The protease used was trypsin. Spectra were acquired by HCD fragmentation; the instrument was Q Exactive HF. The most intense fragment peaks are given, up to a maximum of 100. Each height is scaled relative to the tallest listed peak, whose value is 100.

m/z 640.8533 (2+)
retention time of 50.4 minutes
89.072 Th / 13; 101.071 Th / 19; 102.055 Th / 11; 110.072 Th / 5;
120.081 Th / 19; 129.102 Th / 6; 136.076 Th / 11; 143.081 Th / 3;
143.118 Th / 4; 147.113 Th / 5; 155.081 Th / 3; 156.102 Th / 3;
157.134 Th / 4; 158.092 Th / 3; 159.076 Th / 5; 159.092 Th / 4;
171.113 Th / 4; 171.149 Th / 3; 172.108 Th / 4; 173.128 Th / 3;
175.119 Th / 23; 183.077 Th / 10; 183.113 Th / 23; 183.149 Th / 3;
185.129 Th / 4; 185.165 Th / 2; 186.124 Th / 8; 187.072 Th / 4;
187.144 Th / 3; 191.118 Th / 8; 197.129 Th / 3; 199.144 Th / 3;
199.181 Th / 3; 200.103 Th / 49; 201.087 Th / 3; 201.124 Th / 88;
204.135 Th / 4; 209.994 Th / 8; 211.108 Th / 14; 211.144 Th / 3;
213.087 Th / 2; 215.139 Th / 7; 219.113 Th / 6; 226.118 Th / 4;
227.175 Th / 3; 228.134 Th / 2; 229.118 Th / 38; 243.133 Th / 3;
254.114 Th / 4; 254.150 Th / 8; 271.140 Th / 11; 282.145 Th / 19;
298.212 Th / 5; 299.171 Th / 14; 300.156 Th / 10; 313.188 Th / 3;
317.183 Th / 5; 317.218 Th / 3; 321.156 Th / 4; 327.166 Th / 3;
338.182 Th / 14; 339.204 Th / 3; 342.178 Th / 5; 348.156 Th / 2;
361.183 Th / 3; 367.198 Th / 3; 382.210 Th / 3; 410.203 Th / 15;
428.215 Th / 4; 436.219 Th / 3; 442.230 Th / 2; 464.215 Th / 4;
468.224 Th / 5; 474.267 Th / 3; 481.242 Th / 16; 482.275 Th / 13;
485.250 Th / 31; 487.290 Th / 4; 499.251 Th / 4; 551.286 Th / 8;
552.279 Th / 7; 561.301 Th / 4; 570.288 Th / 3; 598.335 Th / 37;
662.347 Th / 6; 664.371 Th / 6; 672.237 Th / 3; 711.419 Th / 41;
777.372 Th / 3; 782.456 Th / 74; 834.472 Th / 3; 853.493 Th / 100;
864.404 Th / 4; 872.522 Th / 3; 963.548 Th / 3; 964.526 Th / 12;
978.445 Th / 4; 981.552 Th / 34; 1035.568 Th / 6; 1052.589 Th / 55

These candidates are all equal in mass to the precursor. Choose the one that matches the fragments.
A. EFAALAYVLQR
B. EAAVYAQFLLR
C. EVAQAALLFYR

EVAQAALLFYR, listed as C.

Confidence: 0.99
Fragment matches: imm(Q) (101.07) | a1 (102.06) | imm(F) (120.08) | imm(Y) (136.08) | internal AA (143.08) | internal VA-CO (143.12) | internal AL-CO (157.13) | y1-NH3 (158.09) | internal VA (171.11) | internal AQ-CO (172.11) | y1 (175.12) | internal AL (185.13) | internal LL-CO (199.18) | internal AQ (200.10) | a2 (201.12) | b2-H2O (211.11) | internal LL (227.18) | b2 (229.12) | internal AQA (271.14) | b3-H2O (282.15) | internal ALL (298.21) | internal VAQ (299.17) | b3 (300.16) | y2-NH3 (321.16) | y2 (338.18) | internal AQAA (342.18) | b4-H2O (410.20) | b4 (428.22) | y3-NH3 (468.22) | b5-H2O (481.24) | y3 (485.25) | b5 (499.25) | b6-H2O (552.28) | b6 (570.29) | y4 (598.34) | y5 (711.42) | y6 (782.46) | y7 (853.49) | y8-NH3 (964.53) | y8 (981.55) | y9-NH3 (1035.57) | y9 (1052.59)